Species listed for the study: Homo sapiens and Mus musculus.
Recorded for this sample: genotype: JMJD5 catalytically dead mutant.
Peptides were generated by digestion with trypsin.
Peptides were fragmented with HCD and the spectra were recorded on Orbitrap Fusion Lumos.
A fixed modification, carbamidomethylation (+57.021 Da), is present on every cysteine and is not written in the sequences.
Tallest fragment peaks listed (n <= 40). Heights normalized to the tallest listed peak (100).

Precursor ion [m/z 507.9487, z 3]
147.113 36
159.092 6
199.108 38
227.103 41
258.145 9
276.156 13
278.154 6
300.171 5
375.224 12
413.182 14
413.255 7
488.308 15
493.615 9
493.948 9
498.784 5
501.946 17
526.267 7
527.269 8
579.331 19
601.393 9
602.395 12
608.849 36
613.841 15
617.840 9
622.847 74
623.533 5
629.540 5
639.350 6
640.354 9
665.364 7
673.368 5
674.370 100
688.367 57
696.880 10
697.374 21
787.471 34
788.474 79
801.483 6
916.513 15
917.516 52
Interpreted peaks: no ion series assigned
Assignment: no confident match
Precursor neutral mass: 1520.824 Da